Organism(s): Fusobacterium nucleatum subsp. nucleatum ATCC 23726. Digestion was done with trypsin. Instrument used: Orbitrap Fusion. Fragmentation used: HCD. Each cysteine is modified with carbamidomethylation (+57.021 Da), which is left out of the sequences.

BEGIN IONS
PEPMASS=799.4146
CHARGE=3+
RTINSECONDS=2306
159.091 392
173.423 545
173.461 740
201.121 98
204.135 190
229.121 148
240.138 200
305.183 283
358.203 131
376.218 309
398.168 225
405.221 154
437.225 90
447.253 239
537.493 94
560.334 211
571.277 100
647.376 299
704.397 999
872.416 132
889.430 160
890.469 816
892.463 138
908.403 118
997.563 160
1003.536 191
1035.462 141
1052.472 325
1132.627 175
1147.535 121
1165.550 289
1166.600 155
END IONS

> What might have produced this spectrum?
EKFPNADSYIVELWGSLAATGK - 90%

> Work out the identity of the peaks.
204.14 = y2+ | 305.18 = y3+ | 376.22 = y4+ | 447.25 = y5+ | 560.33 = y6+ | 647.38 = y7+ | 704.40 = y8+ | 890.47 = y9+ | 405.22 = b3+ | 1052.47 = b9+ | 1165.55 = b10+ | 358.20 = y4-H2O+ | 437.23 = y9-NH3++ | 240.14 = b2-H2O+ | 1035.46 = b9-NH3+ | 1147.54 = b10-H2O+ | 229.12 = internal VE | 398.17 = internal PNAD | 159.09 = imm. W

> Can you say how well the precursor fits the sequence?
That is an error of +6.7 ppm, since the calculated m/z is 799.4093.

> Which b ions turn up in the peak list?
b3, b9 and b10.

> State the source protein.
L-serine ammonia-lyase (sdaA, D5RCJ4), residues 31 to 52.

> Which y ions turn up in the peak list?
y2, y3, y4, y5, y6, y7, y8 and y9.